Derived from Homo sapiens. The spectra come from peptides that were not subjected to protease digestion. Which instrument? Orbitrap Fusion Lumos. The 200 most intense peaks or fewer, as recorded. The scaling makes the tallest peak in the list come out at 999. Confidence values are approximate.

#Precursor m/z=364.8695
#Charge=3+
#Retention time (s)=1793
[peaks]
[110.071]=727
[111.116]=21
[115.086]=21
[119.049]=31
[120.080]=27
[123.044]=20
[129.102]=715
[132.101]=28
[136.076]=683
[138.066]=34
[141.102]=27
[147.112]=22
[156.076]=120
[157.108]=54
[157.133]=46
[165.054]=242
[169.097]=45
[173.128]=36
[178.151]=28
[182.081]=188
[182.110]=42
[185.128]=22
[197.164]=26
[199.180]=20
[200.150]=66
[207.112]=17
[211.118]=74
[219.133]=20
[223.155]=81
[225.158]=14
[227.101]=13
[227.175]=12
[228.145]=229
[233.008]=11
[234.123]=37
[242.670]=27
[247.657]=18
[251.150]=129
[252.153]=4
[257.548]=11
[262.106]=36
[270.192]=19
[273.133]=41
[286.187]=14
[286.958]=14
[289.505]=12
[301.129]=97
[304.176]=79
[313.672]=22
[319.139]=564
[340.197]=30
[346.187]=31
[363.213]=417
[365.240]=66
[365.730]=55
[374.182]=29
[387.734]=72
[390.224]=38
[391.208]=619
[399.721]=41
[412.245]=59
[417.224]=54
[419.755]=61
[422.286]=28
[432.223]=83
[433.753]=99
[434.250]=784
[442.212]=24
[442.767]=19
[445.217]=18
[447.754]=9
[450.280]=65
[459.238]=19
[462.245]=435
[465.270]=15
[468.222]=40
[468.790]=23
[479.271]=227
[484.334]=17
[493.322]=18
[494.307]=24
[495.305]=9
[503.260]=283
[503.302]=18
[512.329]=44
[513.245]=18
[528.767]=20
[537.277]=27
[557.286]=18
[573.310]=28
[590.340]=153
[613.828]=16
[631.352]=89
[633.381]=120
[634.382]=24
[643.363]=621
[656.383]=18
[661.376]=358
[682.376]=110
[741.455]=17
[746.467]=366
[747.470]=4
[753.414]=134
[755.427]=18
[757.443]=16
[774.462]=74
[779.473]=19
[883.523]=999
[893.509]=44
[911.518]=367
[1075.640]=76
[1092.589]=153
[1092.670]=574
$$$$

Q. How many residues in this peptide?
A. Peptide length = 9 residues.

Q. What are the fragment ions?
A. 110.071 [imm H]; 136.076 [imm Y]; 157.133 [internal AL-CO]; 182.081 [y1]; 185.128 [internal AL]; 200.150 [a2]; 211.118 [b2-NH3]; 223.155 [internal LH-CO]; 228.145 [b2]; 251.150 [internal LH]; 252.153 [internal LH M+1]; 301.129 [y2-H2O]; 319.139 [y2]; 363.213 [a3]; 374.182 [b3-NH3]; 387.734 [b7(2+)]; 391.208 [b3]; 432.223 [y3]; 434.250 [a4]; 445.217 [b4-NH3]; 447.754 [b8-NH3(2+)]; 450.280 [internal KALH]; 462.245 [b4]; 503.260 [y4]; 573.310 [b5-NH3]; 590.340 [b5]; 631.352 [y5]; 633.381 [a6]; 634.382 [a6 M+1]; 643.363 [b6-H2O]; 661.376 [b6]; 746.467 [a7]; 747.470 [a7 M+1]; 774.462 [b7]; 883.523 [a8]; 893.509 [b8-H2O]; 911.518 [b8]; 1092.589 [precursor]

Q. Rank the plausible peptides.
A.
1) RAYAKALHY, 99%